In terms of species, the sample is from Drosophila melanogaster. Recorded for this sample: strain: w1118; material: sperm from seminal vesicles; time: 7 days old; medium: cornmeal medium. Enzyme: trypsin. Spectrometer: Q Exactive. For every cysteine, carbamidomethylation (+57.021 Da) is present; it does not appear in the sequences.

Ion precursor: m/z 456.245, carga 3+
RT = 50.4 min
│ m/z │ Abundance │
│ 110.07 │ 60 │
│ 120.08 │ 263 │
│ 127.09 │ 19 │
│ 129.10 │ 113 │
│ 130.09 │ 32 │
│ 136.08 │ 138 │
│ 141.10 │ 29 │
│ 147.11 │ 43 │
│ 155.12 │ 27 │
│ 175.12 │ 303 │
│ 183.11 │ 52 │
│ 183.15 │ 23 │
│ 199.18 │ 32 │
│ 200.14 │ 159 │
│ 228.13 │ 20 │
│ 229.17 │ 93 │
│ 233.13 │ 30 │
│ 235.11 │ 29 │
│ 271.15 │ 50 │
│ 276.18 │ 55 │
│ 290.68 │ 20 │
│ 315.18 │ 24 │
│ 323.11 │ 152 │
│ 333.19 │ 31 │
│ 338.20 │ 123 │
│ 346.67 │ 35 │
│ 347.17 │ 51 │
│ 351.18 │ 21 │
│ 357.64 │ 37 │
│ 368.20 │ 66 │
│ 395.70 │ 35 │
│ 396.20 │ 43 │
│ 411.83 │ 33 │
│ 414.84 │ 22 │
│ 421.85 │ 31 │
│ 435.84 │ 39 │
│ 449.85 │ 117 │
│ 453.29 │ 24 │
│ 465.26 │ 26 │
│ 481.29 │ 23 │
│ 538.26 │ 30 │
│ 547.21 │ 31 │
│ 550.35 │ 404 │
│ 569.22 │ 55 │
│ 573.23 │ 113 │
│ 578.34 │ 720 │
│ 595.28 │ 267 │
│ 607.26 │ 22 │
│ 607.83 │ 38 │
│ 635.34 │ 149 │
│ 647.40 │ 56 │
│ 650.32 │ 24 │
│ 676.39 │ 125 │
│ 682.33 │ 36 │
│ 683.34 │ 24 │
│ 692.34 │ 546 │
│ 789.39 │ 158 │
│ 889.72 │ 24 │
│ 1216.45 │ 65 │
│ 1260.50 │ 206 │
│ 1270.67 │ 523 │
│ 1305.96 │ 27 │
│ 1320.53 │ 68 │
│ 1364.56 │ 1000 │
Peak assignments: 175.12 -> y1, 538.26 -> y4, 595.28 -> y5, 692.34 -> y6, 346.67 -> y6++, 789.39 -> y7, 635.34 -> y12++, 368.20 -> b4, 465.26 -> b5, 233.13 -> b5++, 578.34 -> b6, 338.20 -> b7++, 351.18 -> b4-NH3, 127.09 -> a2, 550.35 -> a6, 271.15 -> internal GGR, 120.08 -> imm. F
Sequence: PGGRPLPPGFTDR (99%)
Mods: none
Formula: C61H95N19O17
Calculated mass: 1365.7153 Da
Intensity explained: 44%
Cleavages seen: 8 of 12
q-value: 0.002
Neutral mass: 1365.713 Da